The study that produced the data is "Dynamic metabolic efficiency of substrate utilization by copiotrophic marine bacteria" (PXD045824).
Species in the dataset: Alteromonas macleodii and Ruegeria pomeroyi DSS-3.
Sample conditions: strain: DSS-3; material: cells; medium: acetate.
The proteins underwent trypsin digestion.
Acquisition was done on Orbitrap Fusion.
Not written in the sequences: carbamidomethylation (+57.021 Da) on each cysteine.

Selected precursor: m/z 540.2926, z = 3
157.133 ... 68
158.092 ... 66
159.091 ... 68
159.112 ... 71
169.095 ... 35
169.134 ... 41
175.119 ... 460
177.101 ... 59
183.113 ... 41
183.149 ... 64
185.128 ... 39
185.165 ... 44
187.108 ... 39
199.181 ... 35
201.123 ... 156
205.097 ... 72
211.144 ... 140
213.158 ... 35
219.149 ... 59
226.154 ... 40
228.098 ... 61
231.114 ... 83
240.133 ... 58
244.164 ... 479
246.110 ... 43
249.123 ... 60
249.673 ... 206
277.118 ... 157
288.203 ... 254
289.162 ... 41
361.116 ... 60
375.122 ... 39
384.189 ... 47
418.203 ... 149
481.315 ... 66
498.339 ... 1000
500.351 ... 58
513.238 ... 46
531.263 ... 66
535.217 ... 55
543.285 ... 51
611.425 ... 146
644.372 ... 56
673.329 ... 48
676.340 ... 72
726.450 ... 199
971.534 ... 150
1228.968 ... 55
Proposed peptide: SGTVGFVGGMDIPLIR, 90%
PTMs: none
Elemental formula: C72H119N19O21S
Precursor mass error: +0.7 ppm
Residues the ladder does not order: S1-T3, V4-V7, G8-M10, P13-L14
Annotated peaks:
158.09  y1-NH3
175.12  y1
177.10  internal GF-CO
183.11  internal TV-H2O
183.15  internal IP-CO
201.12  internal TV
205.10  internal GF
211.14  internal IP
228.10  b3-H2O
246.11  b3
249.67  y4²⁺
288.20  y2
361.12  internal GGMD
384.19  b5-H2O
481.32  y4-NH3
498.34  y4
611.43  y5
726.45  y6
971.53  y9